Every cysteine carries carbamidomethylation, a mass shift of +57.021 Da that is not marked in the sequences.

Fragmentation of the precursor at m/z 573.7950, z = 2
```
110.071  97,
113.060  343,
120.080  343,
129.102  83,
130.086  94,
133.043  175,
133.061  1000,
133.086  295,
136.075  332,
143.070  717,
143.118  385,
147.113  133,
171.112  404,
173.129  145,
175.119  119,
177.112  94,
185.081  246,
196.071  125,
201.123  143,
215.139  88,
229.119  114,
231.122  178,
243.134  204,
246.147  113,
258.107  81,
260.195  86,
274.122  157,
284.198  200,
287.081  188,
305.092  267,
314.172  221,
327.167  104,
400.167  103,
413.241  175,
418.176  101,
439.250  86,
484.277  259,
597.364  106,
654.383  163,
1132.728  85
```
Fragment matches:
133.061  y1 +N
246.147  y2 +L
171.112  b2 +AV
284.198  b3 +L
413.241  b4 +E
484.277  b5 +A
597.364  b6 +L
654.383  b7 +G
229.119  y2-NH3
143.118  a2
287.081  internal-GSC-H2O
305.092  internal-GSC
314.172  internal-LEA
418.176  internal-LGSC
133.043  C(cam) immonium
Sequences that fit: {"AVLEALGSCLN": "99%"}
PTMs: only the fixed ones
Chemical formula: C48H83N13O17S
Theoretical neutral mass: 1145.5751 Da
Precursor error: +0.3 ppm
Cleavages seen: 8 of 10
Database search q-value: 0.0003
Protein: Serine hydroxymethyltransferase, cytosolic (SHMT1, P34896)
Location: 60-70
Taxon: Homo sapiens
Neutral mass: 1145.575 Da

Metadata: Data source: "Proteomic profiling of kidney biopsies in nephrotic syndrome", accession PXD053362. Sample origin: Homo sapiens. Experimental condition: material: laser-microdissected kidney biopsy tissue (FFPE); clinical group: idiopathic nephrotic syndrome. enzyme=trypsin. Acquisition details: instrument Orbitrap Exploris 480, fragmentation HCD.